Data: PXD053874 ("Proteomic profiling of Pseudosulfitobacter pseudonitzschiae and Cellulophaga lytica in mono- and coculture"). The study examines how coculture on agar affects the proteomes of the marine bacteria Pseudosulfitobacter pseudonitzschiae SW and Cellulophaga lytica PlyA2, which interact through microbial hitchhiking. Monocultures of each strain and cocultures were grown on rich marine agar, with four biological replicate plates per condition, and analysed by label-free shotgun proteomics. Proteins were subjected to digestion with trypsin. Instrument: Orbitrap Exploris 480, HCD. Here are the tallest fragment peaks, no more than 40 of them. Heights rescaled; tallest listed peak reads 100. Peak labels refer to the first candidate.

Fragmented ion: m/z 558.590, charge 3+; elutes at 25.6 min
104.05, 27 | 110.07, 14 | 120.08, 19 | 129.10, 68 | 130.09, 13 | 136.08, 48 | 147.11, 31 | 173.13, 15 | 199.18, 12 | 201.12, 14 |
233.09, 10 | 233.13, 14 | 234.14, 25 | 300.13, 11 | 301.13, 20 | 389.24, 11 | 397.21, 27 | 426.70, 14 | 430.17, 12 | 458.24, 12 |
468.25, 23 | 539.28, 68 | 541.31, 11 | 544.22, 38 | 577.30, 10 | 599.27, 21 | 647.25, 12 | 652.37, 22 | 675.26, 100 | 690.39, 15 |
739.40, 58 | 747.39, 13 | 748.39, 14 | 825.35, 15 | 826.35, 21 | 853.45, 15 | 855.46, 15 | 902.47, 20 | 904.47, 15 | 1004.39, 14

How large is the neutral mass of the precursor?
Evaluating 3 × (m/z − 1.00728) gives 1672.748 Da.

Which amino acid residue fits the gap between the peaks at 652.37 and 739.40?
The gap comes to 87.03. The residue that fits is serine (S), residue mass 87.03.

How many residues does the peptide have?
14 amino acid residues.

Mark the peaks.
- y1, 147.11
- y2, 234.14
- y3, 397.21
- y4, 468.25
- y5, 539.28
- y6, 652.37
- y7, 739.40
- y8, 902.47
- b2, 301.13
- b3, 430.17
- b4, 544.22
- b5, 675.26
- y1-H2O, 129.10
- y1-NH3, 130.09
- b8-H2O, 1004.39
- int SI-CO, 173.13
- int SI, 201.12
- imm(M), 104.05
- imm(H), 110.07
- imm(Y), 136.08

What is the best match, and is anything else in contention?
YHENMPYSIAAYSK, probability 90%

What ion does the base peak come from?
At m/z 675.26: b5, corresponding to the first 5 residues (YHENM), charge 1+.

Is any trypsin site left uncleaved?
None.

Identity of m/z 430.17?
The annotation at m/z 430.17 is b3, which stands for the first 3 residues (YHE), charge 1+.